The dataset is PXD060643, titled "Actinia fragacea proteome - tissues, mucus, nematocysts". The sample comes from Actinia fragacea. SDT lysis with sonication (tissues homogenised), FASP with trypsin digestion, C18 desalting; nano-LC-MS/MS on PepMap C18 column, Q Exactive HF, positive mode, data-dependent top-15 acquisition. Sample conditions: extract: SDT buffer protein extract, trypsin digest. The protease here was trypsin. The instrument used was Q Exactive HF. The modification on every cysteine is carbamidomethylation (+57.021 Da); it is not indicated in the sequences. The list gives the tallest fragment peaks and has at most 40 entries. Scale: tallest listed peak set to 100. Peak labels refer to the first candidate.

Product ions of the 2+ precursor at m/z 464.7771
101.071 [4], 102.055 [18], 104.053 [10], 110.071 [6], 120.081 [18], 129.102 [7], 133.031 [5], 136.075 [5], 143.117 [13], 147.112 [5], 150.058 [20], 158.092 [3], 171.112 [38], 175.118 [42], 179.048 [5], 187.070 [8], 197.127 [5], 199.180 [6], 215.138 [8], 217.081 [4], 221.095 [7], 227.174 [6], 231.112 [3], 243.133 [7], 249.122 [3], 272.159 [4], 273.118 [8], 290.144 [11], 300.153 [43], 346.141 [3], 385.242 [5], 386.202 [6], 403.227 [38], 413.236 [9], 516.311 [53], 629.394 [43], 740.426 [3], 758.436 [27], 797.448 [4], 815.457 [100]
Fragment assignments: {"175.118": "y(1)", "290.144": "y(2)", "403.227": "y(3)", "516.311": "y(4)", "629.394": "y(5)", "758.436": "y(6)", "815.457": "y(7)", "171.112": "b(2)", "300.153": "b(3)", "413.236": "b(4)", "158.092": "y(1)-NH3", "273.118": "y(2)-NH3", "386.202": "y(3)-NH3", "740.426": "y(6)-H2O", "797.448": "y(7)-H2O", "143.117": "a(2)", "272.159": "a(3)", "385.242": "a(4)", "187.070": "int(GE)", "199.180": "int(LL-CO)", "215.138": "int(EL-CO)", "227.174": "int(LL)", "243.133": "int(EL)", "102.055": "imm(E)"}
Leading candidate: LGELLLDR
Confidence: 0.99
Calculated mass: 927.5389 Da
Precursor error: +0.8 ppm
Share of listed intensity explained: 82%
Backbone bonds with an ion: 7 of 7
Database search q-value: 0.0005
Precursor neutral mass: 927.540 Da
Cleavage: one end was not made by the enzyme
Residues whose order the peaks leave open: none